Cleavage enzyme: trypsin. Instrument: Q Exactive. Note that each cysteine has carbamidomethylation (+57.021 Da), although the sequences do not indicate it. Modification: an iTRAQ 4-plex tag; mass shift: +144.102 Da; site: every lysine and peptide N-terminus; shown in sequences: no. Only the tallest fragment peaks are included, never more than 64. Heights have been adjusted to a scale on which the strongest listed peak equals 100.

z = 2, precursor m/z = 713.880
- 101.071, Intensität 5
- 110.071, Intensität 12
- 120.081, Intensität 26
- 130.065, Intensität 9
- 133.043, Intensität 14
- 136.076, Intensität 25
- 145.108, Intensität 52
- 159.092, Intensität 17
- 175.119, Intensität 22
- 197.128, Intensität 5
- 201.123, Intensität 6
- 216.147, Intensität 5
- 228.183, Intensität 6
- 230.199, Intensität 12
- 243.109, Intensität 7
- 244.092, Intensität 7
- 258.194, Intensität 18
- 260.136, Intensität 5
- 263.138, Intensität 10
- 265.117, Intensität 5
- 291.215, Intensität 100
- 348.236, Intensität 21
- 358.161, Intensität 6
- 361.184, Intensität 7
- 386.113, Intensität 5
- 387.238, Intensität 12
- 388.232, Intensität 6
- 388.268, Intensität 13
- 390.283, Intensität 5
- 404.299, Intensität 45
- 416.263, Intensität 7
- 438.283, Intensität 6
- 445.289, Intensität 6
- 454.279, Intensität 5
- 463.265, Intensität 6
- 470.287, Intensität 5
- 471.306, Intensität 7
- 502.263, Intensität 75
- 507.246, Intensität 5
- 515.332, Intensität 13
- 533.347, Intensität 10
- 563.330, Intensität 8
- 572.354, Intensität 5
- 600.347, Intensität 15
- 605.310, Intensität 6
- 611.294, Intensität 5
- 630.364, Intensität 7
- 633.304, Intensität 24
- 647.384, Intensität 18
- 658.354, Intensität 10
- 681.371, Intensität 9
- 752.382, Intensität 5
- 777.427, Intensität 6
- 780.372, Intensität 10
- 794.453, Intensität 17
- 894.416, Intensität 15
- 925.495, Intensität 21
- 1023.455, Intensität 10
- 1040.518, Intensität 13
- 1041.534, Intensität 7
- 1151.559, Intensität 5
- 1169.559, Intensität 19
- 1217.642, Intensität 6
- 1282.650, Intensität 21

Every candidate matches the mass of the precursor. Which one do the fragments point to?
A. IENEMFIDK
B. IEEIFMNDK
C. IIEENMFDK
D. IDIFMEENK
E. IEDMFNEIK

E fits best.

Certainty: 0.99
Ion assignments: 120.081 = imm(F) | 145.108 = whole tag | 230.199 = a1 | 244.092 = int NE | 258.194 = b1 | 291.215 = y1 | 387.238 = b2 | 404.299 = y2 | 502.263 = b3 | 515.332 = y3-H2O | 533.347 = y3 | 605.310 = a4 | 630.364 = y4-NH3 | 633.304 = b4 | 647.384 = y4 | 752.382 = a5 | 777.427 = y5-NH3 | 780.372 = b5 | 794.453 = y5 | 894.416 = b6 | 925.495 = y6 | 1023.455 = b7 | 1040.518 = y7 | 1151.559 = y8-H2O | 1169.559 = y8